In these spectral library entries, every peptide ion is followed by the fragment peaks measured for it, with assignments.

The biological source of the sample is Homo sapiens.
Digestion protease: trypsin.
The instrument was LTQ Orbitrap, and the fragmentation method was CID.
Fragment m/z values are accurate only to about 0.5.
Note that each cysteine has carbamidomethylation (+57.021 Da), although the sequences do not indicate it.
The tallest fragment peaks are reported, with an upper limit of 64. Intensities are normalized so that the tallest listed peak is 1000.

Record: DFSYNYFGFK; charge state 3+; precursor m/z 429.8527
```text
129.2 ... 61 "y_1-H2O"
147.1 ... 51 "y_1"
212.1 ... 38
217.3 ... 80
234.9 ... 49
240.1 ... 207
245.3 ... 45
246.3 ... 42
248.6 ... 104
249.7 ... 92
257.3 ... 52
305.3 ... 114 "b_5-H2O²⁺"
308.3 ... 285
309.4 ... 39
314.4 ... 59
317.4 ... 80
322.4 ... 41
355.3 ... 44
365.5 ... 51
368.9 ... 36
374.5 ... 36
383.3 ... 262
384.4 ... 37
386.5 ... 49
387.8 ... 132
394.2 ... 43
395.4 ... 46
398.1 ... 38
399.3 ... 555
400.3 ... 453
402.3 ... 41
436.4 ... 767
441.9 ... 43
480.4 ... 118
486.9 ... 319
489.5 ... 42
496.4 ... 93
498.4 ... 358 "y_4"
501.6 ... 41
504.3 ... 39
507.5 ... 227
512.8 ... 194
513.7 ... 99
514.4 ... 57
516.3 ... 1000
516.9 ... 52
523.7 ... 70
544.0 ... 76
548.5 ... 70
562.3 ... 170 "b_9-H2O²⁺"
566.7 ... 150
567.4 ... 45
571.5 ... 193 "b_9²⁺"
580.3 ... 54
587.1 ... 140 "y_9²⁺"
591.4 ... 42
594.3 ... 111
609.4 ... 148 "b_5-H2O"
627.4 ... 716 "b_5"
635.9 ... 288
643.5 ... 122
725.4 ... 68
772.6 ... 48
774.6 ... 124
```
Probability correct: 85%